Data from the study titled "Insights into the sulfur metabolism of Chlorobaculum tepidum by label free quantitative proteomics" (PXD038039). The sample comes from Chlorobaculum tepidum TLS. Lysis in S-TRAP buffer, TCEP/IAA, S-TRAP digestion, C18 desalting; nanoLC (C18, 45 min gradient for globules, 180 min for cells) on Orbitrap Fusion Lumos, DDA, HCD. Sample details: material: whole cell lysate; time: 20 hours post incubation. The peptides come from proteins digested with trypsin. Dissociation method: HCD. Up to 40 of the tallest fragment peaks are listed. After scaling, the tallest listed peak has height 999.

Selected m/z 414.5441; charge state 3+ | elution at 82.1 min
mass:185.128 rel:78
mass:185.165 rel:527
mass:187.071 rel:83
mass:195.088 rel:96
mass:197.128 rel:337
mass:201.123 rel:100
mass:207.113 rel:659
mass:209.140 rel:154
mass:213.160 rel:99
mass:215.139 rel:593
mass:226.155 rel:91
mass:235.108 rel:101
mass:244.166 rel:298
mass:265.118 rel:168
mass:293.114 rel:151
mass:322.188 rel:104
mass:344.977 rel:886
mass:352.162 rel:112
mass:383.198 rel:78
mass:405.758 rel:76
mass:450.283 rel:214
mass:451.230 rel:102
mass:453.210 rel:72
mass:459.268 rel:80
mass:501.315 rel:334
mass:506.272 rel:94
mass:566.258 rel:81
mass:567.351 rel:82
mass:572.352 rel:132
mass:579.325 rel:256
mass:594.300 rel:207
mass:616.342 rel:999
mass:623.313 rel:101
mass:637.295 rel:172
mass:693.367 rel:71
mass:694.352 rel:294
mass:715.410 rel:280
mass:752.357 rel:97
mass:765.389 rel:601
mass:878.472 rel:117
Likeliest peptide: AYEIADEFRK
Certainty: 99%
Modifications: none; Elemental formula: C56H84N14O18; Precursor mass error: +1.3 ppm; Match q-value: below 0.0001; Organism: Chlorobaculum tepidum; Order not fixed by the main ion series: A1-Y2, F8-K10
Ions assigned:
207.113 → a2
235.108 → b2
383.198 → y6^2
450.283 → y3
579.325 → y4
694.352 → y5
765.389 → y6
878.472 → y7